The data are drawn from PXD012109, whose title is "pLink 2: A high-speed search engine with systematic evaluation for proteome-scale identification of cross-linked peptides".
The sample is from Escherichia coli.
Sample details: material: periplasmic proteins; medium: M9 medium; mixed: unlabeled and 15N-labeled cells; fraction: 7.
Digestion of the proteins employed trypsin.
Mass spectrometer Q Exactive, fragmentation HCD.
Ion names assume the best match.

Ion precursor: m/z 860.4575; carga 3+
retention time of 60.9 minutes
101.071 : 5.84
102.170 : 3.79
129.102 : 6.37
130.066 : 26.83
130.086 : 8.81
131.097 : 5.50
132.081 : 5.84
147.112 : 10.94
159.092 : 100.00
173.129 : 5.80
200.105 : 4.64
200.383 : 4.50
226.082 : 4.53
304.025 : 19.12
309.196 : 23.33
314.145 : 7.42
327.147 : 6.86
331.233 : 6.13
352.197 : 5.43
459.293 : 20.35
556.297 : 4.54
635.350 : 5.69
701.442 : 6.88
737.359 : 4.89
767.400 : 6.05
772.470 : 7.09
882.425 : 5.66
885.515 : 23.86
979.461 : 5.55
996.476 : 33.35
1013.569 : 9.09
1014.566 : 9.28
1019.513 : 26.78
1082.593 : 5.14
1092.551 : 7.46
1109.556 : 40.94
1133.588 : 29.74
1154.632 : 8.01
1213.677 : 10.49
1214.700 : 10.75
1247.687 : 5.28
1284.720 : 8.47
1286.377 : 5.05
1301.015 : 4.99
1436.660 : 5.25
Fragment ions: 147.112 is y1 | 331.233 is y3 | 459.293 is y4 | 885.515 is y8 | 1013.569 is y9 | 1213.677 is y11 | 1284.720 is y12 | 352.197 is b3 | 767.400 is b7 | 882.425 is b8 | 996.476 is b9 | 1109.556 is b10 | 129.102 is y1-H2O | 130.086 is y1-NH3 | 635.350 is b6-H2O | 979.461 is b9-NH3 | 1436.660 is b13-NH3 | 314.145 is int. QNA | 101.071 is imm Q | 159.092 is imm W | 1014.566 is y9 M+1
Sequence: ITHSTINDNIWASLQNAQIQALK [0.99]
PTMs: none
Chemical formula: C113H183N33O36
Theoretical neutral mass: 2578.3503 Da
Precursor error: +0.1 ppm
Matched intensity: 59%
Protein: Probable zinc protease PqqL (pqqL, P31828)
Position in protein: 627-649
Taxon: Escherichia coli
Measured neutral mass: 2578.351 Da
Residues whose order the peaks leave open: I1-H3, S4-N7, S13-L14, N16-I19, A21-L22